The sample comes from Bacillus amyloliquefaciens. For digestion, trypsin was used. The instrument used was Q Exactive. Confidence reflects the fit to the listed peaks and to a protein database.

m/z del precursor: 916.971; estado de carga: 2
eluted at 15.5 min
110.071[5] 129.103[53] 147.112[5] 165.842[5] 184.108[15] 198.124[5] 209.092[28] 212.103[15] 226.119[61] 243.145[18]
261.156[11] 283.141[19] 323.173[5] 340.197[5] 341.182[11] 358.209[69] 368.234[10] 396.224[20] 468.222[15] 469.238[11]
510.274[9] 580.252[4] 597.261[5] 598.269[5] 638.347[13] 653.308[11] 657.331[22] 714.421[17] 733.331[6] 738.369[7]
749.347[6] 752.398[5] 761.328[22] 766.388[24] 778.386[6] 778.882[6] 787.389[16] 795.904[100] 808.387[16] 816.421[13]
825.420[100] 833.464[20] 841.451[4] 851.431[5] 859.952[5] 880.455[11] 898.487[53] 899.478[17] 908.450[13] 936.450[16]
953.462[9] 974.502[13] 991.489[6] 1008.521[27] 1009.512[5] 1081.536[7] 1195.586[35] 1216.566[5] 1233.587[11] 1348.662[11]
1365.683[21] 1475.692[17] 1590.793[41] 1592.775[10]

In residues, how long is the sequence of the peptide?
Number of residues: 17.

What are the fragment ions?
795.904 = y15^2+, 825.420 = y8, 358.209 = y3, 226.119 = b2-NH3, 129.103 = y1-H2O, 1590.793 = y15, 1195.586 = y11, 1008.521 = b9, 657.331 = y6, 1365.683 = y13, 396.224 = int. PQGI, 283.141 = int. PQG, 243.145 = b2, 808.387 = y8-NH3, 936.450 = y9-NH3, 787.389 = y15-NH3^2+, 184.108 = int. PN-CO, 212.103 = int. PN, 468.222 = int. NQQP, 908.450 = prec-NH3^2+, 880.455 = b8, 469.238 = y4-NH3, 1348.662 = y13-NH3, 341.182 = y3-NH3, 261.156 = y2, 1081.536 = y10, 738.369 = b14^2+, 991.489 = b9-NH3, 778.882 = b15-NH3^2+ M+1, 778.386 = b15-NH3^2+, 752.398 = b7, 340.197 = b3, 851.431 = y16-NH3^2+, 859.952 = y16^2+, 147.112 = y1, 323.173 = b3-NH3

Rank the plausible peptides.
NKPQGINQQPAGNQPNK
ID confidence: almost certain, 99%

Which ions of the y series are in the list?
y1, y2, y3, y6, y8, y10, y11, y13, y15 and y16.

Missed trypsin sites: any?
None present.